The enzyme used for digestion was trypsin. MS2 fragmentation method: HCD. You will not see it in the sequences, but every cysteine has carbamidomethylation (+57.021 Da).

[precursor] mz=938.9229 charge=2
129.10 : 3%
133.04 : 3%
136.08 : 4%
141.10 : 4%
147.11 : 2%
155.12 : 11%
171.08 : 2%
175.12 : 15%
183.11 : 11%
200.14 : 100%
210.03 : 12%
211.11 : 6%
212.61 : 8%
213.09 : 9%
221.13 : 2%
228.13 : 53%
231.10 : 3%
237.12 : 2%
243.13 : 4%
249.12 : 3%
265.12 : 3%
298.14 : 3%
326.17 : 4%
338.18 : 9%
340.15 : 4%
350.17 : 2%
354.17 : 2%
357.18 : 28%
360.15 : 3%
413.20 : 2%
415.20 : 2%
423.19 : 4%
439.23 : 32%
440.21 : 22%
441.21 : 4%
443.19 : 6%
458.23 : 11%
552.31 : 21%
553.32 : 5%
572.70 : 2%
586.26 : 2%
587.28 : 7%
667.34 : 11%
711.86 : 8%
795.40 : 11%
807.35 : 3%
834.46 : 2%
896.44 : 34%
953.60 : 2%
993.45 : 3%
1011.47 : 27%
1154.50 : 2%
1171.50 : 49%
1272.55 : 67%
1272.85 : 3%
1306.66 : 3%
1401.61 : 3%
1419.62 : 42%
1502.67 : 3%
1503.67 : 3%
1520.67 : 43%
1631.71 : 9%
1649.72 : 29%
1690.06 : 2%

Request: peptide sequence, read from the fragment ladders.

The precursor has m/z 938.9229 and charge 2+, which gives a neutral mass of 1875.831 Da.

The y-ion series, read from the C-terminus, with a start of 19.018 (water plus a proton):
y1 175.12: +156.10 = R
y2 338.18: +163.06 = Y
y3 439.23: +101.05 = T
y4 552.31: +113.08 = L/I
y5 667.34: +115.03 = a gap consistent with D
y6 795.40: +128.06 = Q
y7 896.44: +101.04 = T
y8 1011.47: +115.03 = D
y9 1171.50: +160.03 = C(+57.02)
y10 1272.55: +101.05 = T
y11 1419.62: +147.07 = F
y12 1520.67: +101.05 = T
y13 1649.72: +129.05 = E
The whole peptide (MH+) lies 227.12 above the last y ion, matching maybe A + R, or L/I + N, or Q + V; order not shown

We read the b series from the N-terminus, starting from a proton (1.007):
b2 228.13: +227.12 = maybe A + R, or L/I + N, or Q + V; order not shown
b3 357.18: +129.05 = E
b4 458.23: +101.05 = T

Result: [gap 227.12]ETFTCDTQ[gap 115.03]LTYR, incomplete where a mass is shown. L is written for L/I.

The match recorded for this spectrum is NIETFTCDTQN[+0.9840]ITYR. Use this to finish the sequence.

227.12 Da is NI, whose residues add up to 227.127.
115.03 Da is N[+0.9840], whose residues add up to 115.027.
The whole peptide comes to 1875.831 Da, against 1875.831 measured.

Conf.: 0.99
Assigned peaks: 200.14 (a2); 1272.55 (y10); 228.13 (b2); 1171.50 (y9); 1520.67 (y12); 1419.62 (y11); 896.44 (y7); 439.23 (y3); 1649.72 (y13); 357.18 (b3); 1011.47 (y8); 440.21 (b4-18); 552.31 (y4); 175.12 (y1); 795.40 (y6); 667.34 (y5); 458.23 (b4); 338.18 (y2); 213.09 (int(ET-18)); 1631.71 (y13-18); 587.28 (b5-18); 211.11 (b2-17); 243.13 (int(IE)); 136.08 (imm. Y); 340.15 (b3-17); 249.12 (int(TF)); 133.04 (imm. C(cam)); 1401.61 (y11-18); 265.12 (int(TY)); 231.10 (int(ET)); 221.13 (int(TF-28)); 350.17 (int(TFT)); 237.12 (int(TY-28)); 586.26 (y9^2)